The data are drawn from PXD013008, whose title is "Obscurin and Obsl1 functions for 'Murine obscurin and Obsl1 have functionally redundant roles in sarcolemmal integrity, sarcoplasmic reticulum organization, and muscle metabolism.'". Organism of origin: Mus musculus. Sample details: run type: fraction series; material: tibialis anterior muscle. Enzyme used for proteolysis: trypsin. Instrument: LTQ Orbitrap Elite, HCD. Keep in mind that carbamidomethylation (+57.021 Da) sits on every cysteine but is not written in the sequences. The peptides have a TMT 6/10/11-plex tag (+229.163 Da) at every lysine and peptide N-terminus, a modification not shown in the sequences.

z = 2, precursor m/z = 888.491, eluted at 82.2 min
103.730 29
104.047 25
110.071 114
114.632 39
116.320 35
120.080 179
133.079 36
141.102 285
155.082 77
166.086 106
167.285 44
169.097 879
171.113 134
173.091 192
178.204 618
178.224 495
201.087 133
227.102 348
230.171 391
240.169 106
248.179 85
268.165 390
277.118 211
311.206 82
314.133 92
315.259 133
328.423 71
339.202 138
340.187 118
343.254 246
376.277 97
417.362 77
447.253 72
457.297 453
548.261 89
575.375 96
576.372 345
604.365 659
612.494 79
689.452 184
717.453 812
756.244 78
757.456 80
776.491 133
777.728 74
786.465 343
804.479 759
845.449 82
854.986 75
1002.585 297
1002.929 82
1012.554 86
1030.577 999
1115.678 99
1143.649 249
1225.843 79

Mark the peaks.
y1 +F (166.086) | b1 +L (343.254) | b2 +N (457.297) | b3 +F (604.365) | b4 +L (717.453) | b5 +S (804.479) | b7 +PE (1030.577) | y2-H2O (277.118) | b5-H2O (786.465) | a1 (315.259) | a3 (576.372) | a4 (689.452) | a5 (776.491) | a7 (1002.585) | internal-PA-CO (141.102) | internal-PA (169.097) | internal-AV (171.113) | internal-AE-CO (173.091) | internal-AE (201.087) | internal-PE (227.102) | internal-PAV (268.165) | internal-SPE (314.133) | internal-PAVA (339.202) | internal-PEL (340.187) | immonium F (120.080) | cleaved tag (230.171)

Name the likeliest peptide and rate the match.
1) LNFLSPELPAVAEF - very strong, 99%

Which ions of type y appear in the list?
y1.

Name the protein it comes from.
Trifunctional enzyme subunit beta, mitochondrial (Hadhb, Q99JY0), residues 205 to 218.